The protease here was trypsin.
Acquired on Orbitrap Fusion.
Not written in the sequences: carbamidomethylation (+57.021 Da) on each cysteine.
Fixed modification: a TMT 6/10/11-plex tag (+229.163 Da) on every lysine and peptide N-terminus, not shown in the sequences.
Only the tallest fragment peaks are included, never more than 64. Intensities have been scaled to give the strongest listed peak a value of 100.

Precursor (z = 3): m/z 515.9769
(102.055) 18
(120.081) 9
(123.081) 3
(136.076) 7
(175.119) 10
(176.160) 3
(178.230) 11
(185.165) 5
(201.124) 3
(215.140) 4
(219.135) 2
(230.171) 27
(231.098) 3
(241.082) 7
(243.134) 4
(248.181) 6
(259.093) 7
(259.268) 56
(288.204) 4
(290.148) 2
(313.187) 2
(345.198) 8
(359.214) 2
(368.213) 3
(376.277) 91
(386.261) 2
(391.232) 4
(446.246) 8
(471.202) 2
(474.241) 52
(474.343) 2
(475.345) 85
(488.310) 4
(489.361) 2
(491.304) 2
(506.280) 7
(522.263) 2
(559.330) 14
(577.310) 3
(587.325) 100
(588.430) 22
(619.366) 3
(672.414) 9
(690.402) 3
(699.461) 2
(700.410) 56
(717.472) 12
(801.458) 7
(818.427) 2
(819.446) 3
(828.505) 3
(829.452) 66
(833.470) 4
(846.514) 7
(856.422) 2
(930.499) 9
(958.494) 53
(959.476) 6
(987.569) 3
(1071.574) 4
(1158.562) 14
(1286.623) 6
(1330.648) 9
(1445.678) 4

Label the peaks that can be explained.
376.277	y1
475.345	y2
588.430	y3
717.472	y4
846.514	y5
345.198	b1
474.241	b2
587.325	b3
700.410	b4
829.452	b5
958.494	b6
1071.574	b7
699.461	y4-H2O
828.505	y5-H2O
446.246	a2
559.330	a3
672.414	a4
801.458	a5
930.499	a6
215.140	internal EL-CO
231.098	internal EE-CO
241.082	internal EE-H2O
243.134	internal EL
259.093	internal EE
102.055	Imm-E
230.171	intact tag

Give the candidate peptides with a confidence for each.
DELIEELVK - almost certain

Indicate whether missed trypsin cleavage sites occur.
The peptide contains none.